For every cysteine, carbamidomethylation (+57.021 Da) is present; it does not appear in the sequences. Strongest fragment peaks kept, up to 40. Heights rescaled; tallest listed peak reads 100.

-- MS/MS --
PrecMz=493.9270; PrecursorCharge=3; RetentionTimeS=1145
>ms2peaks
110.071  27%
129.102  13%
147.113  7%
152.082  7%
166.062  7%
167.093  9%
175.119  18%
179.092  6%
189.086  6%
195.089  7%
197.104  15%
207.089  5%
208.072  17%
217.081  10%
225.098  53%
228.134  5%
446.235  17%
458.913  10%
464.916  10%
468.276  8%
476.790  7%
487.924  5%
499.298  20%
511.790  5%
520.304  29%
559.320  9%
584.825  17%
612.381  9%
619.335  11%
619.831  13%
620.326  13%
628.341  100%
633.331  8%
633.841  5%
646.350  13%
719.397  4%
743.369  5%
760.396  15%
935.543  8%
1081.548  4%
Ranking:
#1 SHSESPSRLPINR, 99%
Calculated monoisotopic mass: 1478.7590 Da | Mass error: +0.1 ppm | Share of listed intensity explained: 68% | Stretches of unproven order: P6-R8, P10-N12
What each peak is: y11^2 (628.341) | b2 (225.098) | y9^2 (520.304) | immonium H (110.071) | y4 (499.298) | y1 (175.119) | y10^2 (584.825) | a2 (197.104) | y11-NH3^2 (619.831) | y11-H2O^2 (619.335) | y12^3 (464.916) | internal SE (217.081) | y5 (612.381) | y8-NH3^2 (468.276) | y8-NH3 (935.543) | y8^2 (476.790) | internal SE-CO (189.086) | y9-NH3^2 (511.790) | b2-H2O (207.089) | internal IN (228.134) | parent-H2O^3 (487.924)

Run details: Recorded for this sample: run type: standard. Fragment ions were generated by HCD. These are synthetic peptides, not a digest.